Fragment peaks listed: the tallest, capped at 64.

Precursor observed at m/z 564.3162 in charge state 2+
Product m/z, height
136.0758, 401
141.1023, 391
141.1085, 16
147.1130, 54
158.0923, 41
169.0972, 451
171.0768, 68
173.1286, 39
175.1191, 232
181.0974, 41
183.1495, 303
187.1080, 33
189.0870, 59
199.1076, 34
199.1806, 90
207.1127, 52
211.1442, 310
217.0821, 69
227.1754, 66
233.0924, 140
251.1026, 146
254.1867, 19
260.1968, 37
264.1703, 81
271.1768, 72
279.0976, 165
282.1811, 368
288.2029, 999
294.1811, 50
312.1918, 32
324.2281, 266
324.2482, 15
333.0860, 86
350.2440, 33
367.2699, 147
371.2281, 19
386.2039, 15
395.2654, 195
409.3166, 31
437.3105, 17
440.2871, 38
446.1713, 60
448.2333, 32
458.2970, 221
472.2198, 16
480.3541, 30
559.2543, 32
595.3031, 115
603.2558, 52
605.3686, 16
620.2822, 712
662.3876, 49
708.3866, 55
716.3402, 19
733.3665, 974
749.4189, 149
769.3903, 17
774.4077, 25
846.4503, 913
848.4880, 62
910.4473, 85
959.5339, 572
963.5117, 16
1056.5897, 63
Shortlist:
  APLLIGC[+57.0215]DIR, probability 99%
Mods: carbamidomethylation on C7
Chemical formula: C49H86N14O14S
Calculated monoisotopic mass: 1126.6169 Da
Precursor mass error: +0.9 ppm
Matched intensity: 75%
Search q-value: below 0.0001
Protein: Alpha-galactosidase (KK1_016225, A0A151T3T4)
Position in protein: 230-239
Taxon: Cajanus cajan
Residues whose order the peaks leave open: G6-D8
Peak labels:
* 288.20 = y2
* 733.37 = y6
* 846.45 = y7
* 620.28 = y5
* 959.53 = y8
* 169.10 = b2
* 141.10 = a2
* 282.18 = b3
* 211.14 = int PL
* 183.15 = int PL-CO
* 324.23 = int PLL
* 175.12 = y1
* 395.27 = b4
* 367.27 = a4
* 199.18 = int LL-CO
* 333.09 = int GC[+57.0215]D
* 264.17 = b3-H2O
* 271.18 = y2-NH3
* 227.18 = int LL
* 1056.59 = y9
* 446.17 = int IGC[+57.0215]D
* 603.26 = y5-NH3
* 158.09 = y1-NH3
* 254.19 = a3
* 716.34 = y6-NH3
* 437.31 = int PLLI
* 386.20 = y3-NH3
Apparently also in the isolation window: YDVSGFPTLK (2+), giving y1 147.11, y2 260.20, b2 279.10, y4 458.30, y5 605.37, y6 662.39, y7 749.42, y8 848.49, y9 963.51

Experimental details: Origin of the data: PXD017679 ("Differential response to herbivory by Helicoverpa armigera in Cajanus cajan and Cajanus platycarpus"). Taxon: Cajanus cajan. Sample conditions: material: leaf. The protease used was trypsin. Analysis was carried out on Q Exactive HF.